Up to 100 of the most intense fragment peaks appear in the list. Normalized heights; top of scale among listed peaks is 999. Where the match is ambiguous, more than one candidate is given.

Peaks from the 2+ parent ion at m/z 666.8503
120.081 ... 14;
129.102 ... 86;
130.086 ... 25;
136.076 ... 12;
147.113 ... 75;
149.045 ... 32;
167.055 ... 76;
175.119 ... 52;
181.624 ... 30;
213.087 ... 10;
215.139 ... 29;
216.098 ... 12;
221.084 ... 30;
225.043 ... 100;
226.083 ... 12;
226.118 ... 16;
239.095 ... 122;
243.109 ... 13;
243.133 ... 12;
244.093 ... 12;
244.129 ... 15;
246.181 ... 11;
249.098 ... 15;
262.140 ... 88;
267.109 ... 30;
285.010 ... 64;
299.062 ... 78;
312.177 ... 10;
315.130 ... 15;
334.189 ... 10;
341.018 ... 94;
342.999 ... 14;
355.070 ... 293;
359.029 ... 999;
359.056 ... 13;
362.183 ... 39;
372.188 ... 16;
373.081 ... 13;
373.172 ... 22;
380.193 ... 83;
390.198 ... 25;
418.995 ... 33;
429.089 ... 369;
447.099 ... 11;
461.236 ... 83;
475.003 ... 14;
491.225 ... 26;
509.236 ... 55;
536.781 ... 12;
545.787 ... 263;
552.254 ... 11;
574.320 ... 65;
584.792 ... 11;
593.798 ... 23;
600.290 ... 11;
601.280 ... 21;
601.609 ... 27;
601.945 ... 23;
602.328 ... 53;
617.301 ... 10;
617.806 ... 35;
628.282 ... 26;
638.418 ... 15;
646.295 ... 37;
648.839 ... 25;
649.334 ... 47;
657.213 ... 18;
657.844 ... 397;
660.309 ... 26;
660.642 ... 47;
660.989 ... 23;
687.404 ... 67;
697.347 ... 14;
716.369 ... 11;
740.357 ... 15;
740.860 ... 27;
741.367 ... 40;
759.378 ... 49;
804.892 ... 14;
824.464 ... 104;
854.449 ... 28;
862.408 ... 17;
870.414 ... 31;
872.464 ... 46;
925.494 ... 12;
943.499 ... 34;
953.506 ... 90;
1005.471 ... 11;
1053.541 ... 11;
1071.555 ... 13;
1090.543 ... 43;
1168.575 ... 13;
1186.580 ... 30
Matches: {"ELHEHLLAQDK": "very strong, 99%"}
Mods: none
Molecular formula: C58H93N17O19
Explained intensity: 40%
Bonds covered: 10 of 10
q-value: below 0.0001
Protein: Carnitine O-palmitoyltransferase 2, mitochondrial (Cpt2, G3GTN3)
Position in protein: 95-105
Taxon: Cricetulus griseus
Neutral mass: 1331.686 Da
Marked peaks:
- y1-18, 129.102
- y1-17, 130.086
- y1, 147.113
- a2, 215.139
- b2, 243.133
- y2-18, 244.129
- y2, 262.140
- internal AQD, 315.130
- b3-18, 362.183
- y3-18, 372.188
- y3-17, 373.172
- b3, 380.193
- y3, 390.198
- y4, 461.236
- b4-18, 491.225
- b4, 509.236
- y9-18^2+, 536.781
- y9^2+, 545.787
- y5, 574.320
- b10-18^2+, 584.792
- b10^2+, 593.798
- y10^2+, 602.328
- b5-18, 628.282
- b5, 646.295
- p-18^2+, 657.844
- y6, 687.404
- b6-18, 741.367
- b6, 759.378
- y7, 824.464
- b7-18, 854.449
- b7, 872.464
- b8-18, 925.494
- b8, 943.499
- y8, 953.506
- b9-18, 1053.541
- b9, 1071.555
- b10-18, 1168.575
- b10, 1186.580

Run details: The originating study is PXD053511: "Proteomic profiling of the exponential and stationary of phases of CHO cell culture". The biological source of the sample is Cricetulus griseus. Conditions of this sample: strain: CHO-K1GS (non-antibody producing); material: cell pellet; medium: CD FortiCHO with 4 mM L-glutamine; treatment: cycloheximide before harvest; dose: 100 µg/ml for 5 min; time: 96 h (exponential phase). The peptides result from digestion with trypsin. Instrument: Orbitrap Eclipse (fragmentation by HCD).